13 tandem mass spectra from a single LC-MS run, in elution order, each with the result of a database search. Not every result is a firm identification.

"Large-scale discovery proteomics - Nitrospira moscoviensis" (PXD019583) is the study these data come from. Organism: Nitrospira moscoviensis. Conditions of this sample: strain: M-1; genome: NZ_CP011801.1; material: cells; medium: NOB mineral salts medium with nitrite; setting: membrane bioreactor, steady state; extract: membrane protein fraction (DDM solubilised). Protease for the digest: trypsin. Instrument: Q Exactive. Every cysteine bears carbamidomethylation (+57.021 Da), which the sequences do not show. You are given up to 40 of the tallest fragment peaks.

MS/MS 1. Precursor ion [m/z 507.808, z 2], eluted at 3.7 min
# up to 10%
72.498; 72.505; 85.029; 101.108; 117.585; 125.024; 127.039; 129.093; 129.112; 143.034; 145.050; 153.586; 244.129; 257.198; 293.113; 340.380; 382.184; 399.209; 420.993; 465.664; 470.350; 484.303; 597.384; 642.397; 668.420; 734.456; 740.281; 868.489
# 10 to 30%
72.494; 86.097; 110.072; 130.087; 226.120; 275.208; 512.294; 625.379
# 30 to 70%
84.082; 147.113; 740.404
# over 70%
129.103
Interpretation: GRNAILDKK
P(correct): 99%
Formula: C43H79N15O13 | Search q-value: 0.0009 | Measured neutral mass: 1013.601 Da
Fragment ions:
  147.113 y1+
  275.208 y2+
  399.209 b4+
  512.294 b5+
  625.379 b6+
  740.404 b7+
  129.103 y1-H2O+
  130.087 y1-NH3+
  257.198 y2-H2O+
  382.184 b4-NH3+
  597.384 a6+
  84.082 K-NH3 immonium
  86.097 L/I immonium
  101.108 K immonium
  129.112 R immonium

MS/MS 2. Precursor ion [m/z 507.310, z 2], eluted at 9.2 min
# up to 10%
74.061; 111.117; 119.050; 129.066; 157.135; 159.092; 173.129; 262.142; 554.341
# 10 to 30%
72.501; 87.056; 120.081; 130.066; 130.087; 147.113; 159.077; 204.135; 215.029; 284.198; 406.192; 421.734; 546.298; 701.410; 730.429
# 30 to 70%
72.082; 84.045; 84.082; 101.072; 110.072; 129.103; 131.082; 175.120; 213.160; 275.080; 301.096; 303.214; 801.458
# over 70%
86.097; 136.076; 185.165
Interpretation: VIAAIQDKR
P(correct): 98%
Formula: C44H80N14O13 | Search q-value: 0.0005 | Measured neutral mass: 1012.605 Da
Fragment ions:
  175.120 y1+
  303.214 y2+
  546.298 y4+
  730.429 y6+
  801.458 y7+
  213.160 b2+
  284.198 b3+
  185.165 a2+
  72.082 V immonium
  84.045 Q-NH3 immonium
  84.082 K-NH3 immonium
  86.097 L/I immonium
  101.072 Q immonium

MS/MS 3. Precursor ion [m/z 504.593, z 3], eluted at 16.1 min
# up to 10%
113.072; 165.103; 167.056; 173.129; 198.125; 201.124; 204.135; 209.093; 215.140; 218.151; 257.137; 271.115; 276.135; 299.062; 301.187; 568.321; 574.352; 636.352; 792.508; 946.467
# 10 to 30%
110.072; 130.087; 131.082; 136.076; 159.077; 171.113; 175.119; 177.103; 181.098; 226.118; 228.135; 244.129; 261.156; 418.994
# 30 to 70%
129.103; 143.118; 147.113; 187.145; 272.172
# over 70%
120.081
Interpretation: TGFQFDRTQAVNK
P(correct): 90%
Formula: C66H102N20O21 | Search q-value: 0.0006 | Measured neutral mass: 1510.757 Da
Fragment ions:
  147.113 y1+
  261.156 y2+
  131.082 y2++
  159.077 b2+
  129.103 y1-H2O+
  130.087 y1-NH3+
  244.129 y2-NH3+
  120.081 F immonium

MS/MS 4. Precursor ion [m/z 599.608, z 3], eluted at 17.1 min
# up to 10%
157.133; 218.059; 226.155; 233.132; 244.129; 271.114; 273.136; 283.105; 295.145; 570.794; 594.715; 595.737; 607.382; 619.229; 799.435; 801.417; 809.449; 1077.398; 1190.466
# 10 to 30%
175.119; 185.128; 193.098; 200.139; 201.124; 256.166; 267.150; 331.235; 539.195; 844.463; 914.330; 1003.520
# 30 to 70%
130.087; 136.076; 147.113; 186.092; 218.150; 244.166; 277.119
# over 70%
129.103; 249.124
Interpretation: FEGCYHGHSDYLLAK
P(correct): 99%
Formula: C81H113N21O24S | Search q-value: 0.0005 | Measured neutral mass: 1795.802 Da
Fragment ions:
  147.113 y1+
  218.150 y2+
  331.235 y3+
  607.382 y5+
  809.449 y7+
  1003.520 y9+
  570.794 y10++
  277.119 b2+
  129.103 y1-H2O+
  130.087 y1-NH3+
  200.139 y2-H2O+
  201.124 y2-NH3+
  249.124 a2+
  157.133 int LA-CO
  185.128 int LA
  218.059 int GC
  136.076 Y immonium

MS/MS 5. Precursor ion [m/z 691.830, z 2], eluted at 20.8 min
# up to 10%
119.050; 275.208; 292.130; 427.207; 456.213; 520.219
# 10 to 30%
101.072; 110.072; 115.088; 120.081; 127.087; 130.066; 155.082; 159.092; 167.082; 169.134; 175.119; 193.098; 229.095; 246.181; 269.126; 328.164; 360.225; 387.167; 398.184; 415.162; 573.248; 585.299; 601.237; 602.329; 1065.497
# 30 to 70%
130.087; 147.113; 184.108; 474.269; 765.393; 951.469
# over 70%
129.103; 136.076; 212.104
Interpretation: YGPNWYQNNVK
P(correct): 99%
Formula: C64H87N17O18 | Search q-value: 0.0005 | Measured neutral mass: 1381.645 Da
Fragment ions:
  147.113 y1+
  246.181 y2+
  360.225 y3+
  474.269 y4+
  602.329 y5+
  765.393 y6+
  951.469 y7+
  129.103 y1-H2O+
  130.087 y1-NH3+
  585.299 y5-NH3+
  415.162 b4-NH3+
  601.237 b5-NH3+
  193.098 a2+
  127.087 int GP-CO
  155.082 int GP
  184.108 int PN-CO
  212.104 int PN
  229.095 int NN
  269.126 int GPN
  292.130 int YQ
  328.164 int NNV
  398.184 int PNW
  520.219 int YQNN
  101.072 Q immonium
  136.076 Y immonium
  159.092 W immonium

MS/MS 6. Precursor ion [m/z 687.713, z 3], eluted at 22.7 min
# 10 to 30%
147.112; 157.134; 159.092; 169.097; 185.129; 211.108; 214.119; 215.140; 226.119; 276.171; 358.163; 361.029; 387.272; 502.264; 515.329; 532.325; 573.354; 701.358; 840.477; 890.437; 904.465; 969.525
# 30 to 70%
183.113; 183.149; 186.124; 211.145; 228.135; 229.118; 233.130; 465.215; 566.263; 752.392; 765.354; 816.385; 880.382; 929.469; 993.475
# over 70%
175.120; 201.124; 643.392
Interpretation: KFKQPILNVLDAQTGM(ox)NK
P(correct): 90%
Formula: C91H153N25O27S | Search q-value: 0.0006 | Measured neutral mass: 2060.117 Da
Fragment ions:
  147.112 y1+
  465.215 y4+
  566.263 y5+
  765.354 y7+
  880.382 y8+
  993.475 y9+
  276.171 b2+
  532.325 b4+
  502.264 y5-CH4SO+
  701.358 y7-CH4SO+
  816.385 y8-CH4SO+
  929.469 y9-CH4SO+

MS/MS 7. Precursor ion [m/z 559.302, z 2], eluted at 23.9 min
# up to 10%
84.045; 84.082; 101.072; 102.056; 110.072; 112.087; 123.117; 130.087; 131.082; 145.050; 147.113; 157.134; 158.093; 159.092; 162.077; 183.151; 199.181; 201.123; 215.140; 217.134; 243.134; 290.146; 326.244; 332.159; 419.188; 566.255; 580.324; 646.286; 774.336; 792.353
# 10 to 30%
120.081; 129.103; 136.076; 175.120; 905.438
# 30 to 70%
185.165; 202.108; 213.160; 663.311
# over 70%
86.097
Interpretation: IVIEPFEDR
P(correct): 99%
Formula: C51H80N12O16 | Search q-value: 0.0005 | Measured neutral mass: 1116.589 Da
Fragment ions:
  175.120 y1+
  290.146 y2+
  419.188 y3+
  566.255 y4+
  663.311 y5+
  332.159 y5++
  792.353 y6+
  905.438 y7+
  213.160 b2+
  326.244 b3+
  158.093 y1-NH3+
  646.286 y5-NH3+
  774.336 y6-H2O+
  185.165 a2+
  215.140 int IE-CO
  243.134 int IE
  84.045 E-H2O immonium
  86.097 L/I immonium
  102.056 E immonium
  112.087 R-NH3 immonium
  120.081 F immonium

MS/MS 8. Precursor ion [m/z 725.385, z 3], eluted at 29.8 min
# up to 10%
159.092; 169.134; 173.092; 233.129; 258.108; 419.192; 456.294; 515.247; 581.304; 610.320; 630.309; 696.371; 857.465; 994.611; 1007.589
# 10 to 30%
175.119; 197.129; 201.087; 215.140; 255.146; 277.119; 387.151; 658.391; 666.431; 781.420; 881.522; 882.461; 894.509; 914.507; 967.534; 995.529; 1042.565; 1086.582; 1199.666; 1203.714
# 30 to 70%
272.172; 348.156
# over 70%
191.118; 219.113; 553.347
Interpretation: (pyro)-QDRVLTWLHQGAQPSVTVR
P(correct): 90%
Formula: C96H152N30O28 | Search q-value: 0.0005 | Measured neutral mass: 2173.133 Da
Fragment ions:
  175.119 y1+
  658.391 y6+
  914.507 y9+
  1042.565 y10+
  696.371 b6+
  995.529 b8+
  456.294 y4-H2O+
  581.304 y11-H2O++
  781.420 y14-H2O++
  967.534 a8+
  159.092 W immonium

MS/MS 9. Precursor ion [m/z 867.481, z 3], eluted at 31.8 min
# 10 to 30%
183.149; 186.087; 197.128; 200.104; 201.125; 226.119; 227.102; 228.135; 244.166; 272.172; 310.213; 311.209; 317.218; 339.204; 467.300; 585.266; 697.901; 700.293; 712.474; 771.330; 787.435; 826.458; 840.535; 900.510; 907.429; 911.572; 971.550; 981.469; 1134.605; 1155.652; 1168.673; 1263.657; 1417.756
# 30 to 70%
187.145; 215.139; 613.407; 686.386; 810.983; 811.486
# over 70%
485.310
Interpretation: LTINMVDRVLFDSGQAQVKPAGLK
P(correct): 90%
Formula: C115H194N32O34S | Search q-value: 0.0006 | Measured neutral mass: 2599.421 Da
Fragment ions:
  317.218 y3+
  485.310 y5+
  613.407 y6+
  712.474 y7+
  840.535 y8+
  911.572 y9+
  215.139 b2+
  1155.652 b10+
  1417.756 b12+
  197.128 b2-H2O+
  310.213 b3-H2O+
  187.145 a2+
  186.087 int GQ
  200.104 int QA
  226.119 int PAG
  228.135 int IN
  339.204 int PAGL

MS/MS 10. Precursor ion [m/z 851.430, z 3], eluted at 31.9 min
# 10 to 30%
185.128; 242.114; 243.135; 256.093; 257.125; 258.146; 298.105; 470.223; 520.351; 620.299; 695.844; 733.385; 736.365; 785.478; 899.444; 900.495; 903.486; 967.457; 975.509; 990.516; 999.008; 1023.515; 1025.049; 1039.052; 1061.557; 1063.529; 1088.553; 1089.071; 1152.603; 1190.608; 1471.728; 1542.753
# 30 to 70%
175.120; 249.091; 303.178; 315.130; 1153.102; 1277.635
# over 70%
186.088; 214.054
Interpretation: TM(ox)PGSLDEALHNLEKDHQFLLK
P(correct): 60%
Measured neutral mass: 2551.268 Da
Fragment ions:
  520.351 y4+
  900.495 y7+
  975.509 y16++
  1152.603 y20++
  249.091 b2+
  1153.102 y20++ isotope

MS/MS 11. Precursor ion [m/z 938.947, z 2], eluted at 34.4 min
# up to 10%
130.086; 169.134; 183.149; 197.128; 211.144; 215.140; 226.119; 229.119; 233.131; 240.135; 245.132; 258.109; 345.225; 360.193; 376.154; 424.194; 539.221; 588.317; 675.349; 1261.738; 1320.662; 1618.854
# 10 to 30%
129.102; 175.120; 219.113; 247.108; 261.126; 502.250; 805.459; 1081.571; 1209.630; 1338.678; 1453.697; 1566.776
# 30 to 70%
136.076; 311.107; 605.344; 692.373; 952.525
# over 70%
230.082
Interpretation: YM(ox)LDEQEFLSPYGIR
P(correct): 99%
Formula: C85H125N19O27S | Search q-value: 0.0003 | Measured neutral mass: 1875.879 Da
Fragment ions:
  175.120 y1+
  345.225 y3+
  605.344 y5+
  692.373 y6+
  805.459 y7+
  952.525 y8+
  1081.571 y9+
  1209.630 y10+
  1338.678 y11+
  1453.697 y12+
  1566.776 y13+
  311.107 b2+
  424.194 b3+
  539.221 b4+
  588.317 y5-NH3+
  675.349 y6-NH3+
  1320.662 y11-H2O+
  247.108 b2-CH4SO+
  360.193 b3-CH4SO+
  229.119 int LD
  233.131 int M(ox)L-CO
  258.109 int EQ
  261.126 int M(ox)L
  376.154 int M(ox)LD
  136.076 Y immonium

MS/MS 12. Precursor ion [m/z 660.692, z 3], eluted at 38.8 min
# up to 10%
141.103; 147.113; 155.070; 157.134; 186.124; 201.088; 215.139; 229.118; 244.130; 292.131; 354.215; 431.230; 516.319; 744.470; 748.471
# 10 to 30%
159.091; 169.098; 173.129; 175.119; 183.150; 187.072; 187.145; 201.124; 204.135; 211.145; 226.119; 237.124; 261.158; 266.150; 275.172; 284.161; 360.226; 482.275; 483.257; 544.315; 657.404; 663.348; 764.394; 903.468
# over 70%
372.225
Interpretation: LPSVFLMDLSLTYQPAGK
P(correct): 99%
Formula: C92H146N20O26S | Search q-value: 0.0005 | Measured neutral mass: 1979.054 Da
Fragment ions:
  147.113 y1+
  204.135 y2+
  275.172 y3+
  372.225 y4+
  663.348 y6+
  764.394 y7+
  211.145 b2+
  544.315 b5+
  657.404 b6+
  903.468 b8+
  186.124 y2-H2O+
  354.215 y4-H2O+
  483.257 y5-NH3+
  183.150 a2+
  516.319 a5+
  141.103 int PA-CO
  169.098 int PA
  173.129 int LS-CO
  187.145 int LT-CO
  201.124 int LS
  215.139 int LT
  226.119 int QP
  229.118 int DL
  266.150 int PSV-H2O
  284.161 int PSV
  292.131 int YQ
  360.226 int VFL
  431.230 int PSVF

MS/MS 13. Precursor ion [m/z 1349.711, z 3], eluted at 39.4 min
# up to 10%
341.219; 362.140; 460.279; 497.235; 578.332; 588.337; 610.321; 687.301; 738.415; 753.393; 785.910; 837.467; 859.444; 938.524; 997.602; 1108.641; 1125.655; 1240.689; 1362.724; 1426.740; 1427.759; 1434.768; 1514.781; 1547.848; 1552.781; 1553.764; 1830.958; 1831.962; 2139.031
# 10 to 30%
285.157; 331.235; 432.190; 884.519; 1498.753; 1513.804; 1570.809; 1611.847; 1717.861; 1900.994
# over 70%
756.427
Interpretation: GNIM(ox)VDLNNERLLINLASGYLFGSGEDQLKPAGAEALK
P(correct): 90%
Formula: C177H288N48O58S | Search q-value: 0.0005 | Measured neutral mass: 4046.111 Da
Fragment ions:
  331.235 y3+
  460.279 y4+
  588.337 y6+
  756.427 y8+
  884.519 y9+
  997.602 y10+
  1125.655 y11+
  1240.689 y12+
  1426.740 y14+
  1513.804 y15+
  1570.809 y16+
  785.910 y16++
  1717.861 y17+
  859.444 y17++
  1830.958 y18+
  285.157 b3+
  432.190 b4+
  1498.753 b13+
  1611.847 b14+
  738.415 y8-H2O+
  1108.641 y11-NH3+
  1552.781 y16-H2O+
  1553.764 y16-NH3+
  1434.768 b13-CH4SO+
  1547.848 b14-CH4SO+
  341.219 int LIN
  362.140 int M(ox)VD
  497.235 int PAGAEA
  1831.962 y18+ isotope